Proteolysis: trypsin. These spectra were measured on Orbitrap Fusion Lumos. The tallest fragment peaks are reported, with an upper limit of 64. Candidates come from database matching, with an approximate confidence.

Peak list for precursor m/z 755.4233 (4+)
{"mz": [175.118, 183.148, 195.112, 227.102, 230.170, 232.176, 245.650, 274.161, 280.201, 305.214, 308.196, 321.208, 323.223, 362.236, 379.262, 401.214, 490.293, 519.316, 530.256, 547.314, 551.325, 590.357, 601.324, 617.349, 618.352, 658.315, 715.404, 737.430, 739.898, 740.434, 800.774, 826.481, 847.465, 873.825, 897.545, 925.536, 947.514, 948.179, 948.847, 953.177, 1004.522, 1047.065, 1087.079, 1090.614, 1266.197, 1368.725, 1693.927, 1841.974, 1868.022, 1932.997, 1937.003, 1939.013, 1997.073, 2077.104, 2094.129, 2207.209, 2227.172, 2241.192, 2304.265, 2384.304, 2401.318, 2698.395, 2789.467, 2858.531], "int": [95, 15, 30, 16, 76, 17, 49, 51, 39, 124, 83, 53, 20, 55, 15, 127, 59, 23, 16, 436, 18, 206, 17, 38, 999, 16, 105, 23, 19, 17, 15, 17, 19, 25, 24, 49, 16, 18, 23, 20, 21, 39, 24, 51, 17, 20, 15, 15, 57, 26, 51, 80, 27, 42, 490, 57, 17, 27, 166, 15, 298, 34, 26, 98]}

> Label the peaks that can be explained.
y1 +R (175.118); y3 +PE (401.214); y4 +E (530.256); y5 +Q (658.315); y6 +K[+304.2071] (1090.614); y8++ +K[+304.2071]E (826.481); y8+++ (551.325); y10 +SE (1868.022); y11 +E (1997.073); y12 +P (2094.129); y13 +L (2207.209); y14 +P (2304.265); y15 +P (2401.318); b1 +[+304.2071]-G (362.236); b2 +Q (490.293); b3 +G (547.314); b4 +A (618.352); b5 +P (715.404); b7 +PL (925.536); b18+++ (948.847); y12-NH3 (2077.104); y15-NH3 (2384.304); b4-NH3 (601.324); a3 (519.316); a4 (590.357); a7 (897.545); int PP (195.112); int PE (227.102); int PPL (308.196); int PESEK[+304.2071]E (1004.522); intact tag (305.214)

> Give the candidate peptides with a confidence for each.
[+304.2071]-GQGAPPLPESEK[+304.2071]EK[+304.2071]QEPER 0.99

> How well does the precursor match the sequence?
m/z (calc) = 755.4224; error = +1.2 ppm.

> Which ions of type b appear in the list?
b1, b2, b3, b4, b5, b7 and b18.